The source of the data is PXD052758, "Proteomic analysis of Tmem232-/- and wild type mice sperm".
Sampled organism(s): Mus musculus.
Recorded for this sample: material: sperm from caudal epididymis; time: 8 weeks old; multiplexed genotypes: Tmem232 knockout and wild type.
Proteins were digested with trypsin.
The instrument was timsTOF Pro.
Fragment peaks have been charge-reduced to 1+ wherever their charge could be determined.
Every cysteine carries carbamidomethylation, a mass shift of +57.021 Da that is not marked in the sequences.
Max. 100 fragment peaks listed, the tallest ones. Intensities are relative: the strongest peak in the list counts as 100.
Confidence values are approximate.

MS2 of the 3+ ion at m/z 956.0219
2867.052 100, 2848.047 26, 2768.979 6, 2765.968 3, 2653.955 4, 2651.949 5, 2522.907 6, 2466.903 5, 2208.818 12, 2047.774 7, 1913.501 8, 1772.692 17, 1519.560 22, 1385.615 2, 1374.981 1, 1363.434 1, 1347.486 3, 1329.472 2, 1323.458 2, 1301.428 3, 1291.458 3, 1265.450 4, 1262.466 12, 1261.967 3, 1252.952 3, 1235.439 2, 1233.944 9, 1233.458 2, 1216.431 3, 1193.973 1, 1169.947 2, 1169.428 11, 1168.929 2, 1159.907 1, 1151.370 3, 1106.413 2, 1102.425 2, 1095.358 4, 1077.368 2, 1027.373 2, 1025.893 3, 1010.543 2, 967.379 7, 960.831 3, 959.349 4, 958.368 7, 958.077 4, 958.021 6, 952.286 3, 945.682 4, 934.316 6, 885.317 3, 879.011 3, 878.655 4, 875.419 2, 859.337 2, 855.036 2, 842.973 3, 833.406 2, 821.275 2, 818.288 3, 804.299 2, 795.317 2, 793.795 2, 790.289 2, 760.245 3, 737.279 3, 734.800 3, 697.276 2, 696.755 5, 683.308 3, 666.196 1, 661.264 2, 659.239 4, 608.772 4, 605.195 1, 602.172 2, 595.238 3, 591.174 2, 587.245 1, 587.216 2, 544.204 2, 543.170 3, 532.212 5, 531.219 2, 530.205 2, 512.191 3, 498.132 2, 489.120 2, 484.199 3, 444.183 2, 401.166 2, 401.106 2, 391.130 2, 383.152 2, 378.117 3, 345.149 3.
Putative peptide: VDEGEECDCGPVQECTNPCCDAHK
ID confidence: 0.99
Chemical formula: C109H168N34O47S5; Calculated mass: 2865.0405 Da; Explained intensity: 25%; Bond coverage: 13 of 23; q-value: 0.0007; Protein match: Disintegrin and metalloproteinase domain-containing protein 7 (Adam7, O35227)
Peak annotations:
383.152,b4-H2O
391.130,internal-ECT
401.166,b4
444.183,y7++
512.191,b5-H2O
530.205,b5
790.289,y6
934.316,b8
958.368,y16-NH3++
1102.425,y9
1151.370,b10
1159.907,y19-H2O++
1168.929,y19++
1233.458,y20++
1252.952,y21-H2O++
1261.967,y21++
1262.466,y10
1329.472,b12-H2O
1347.486,b12
1374.981,y23-H2O++
1519.560,y12
1772.692,y15
2047.774,y17
2522.907,y21
2651.949,y22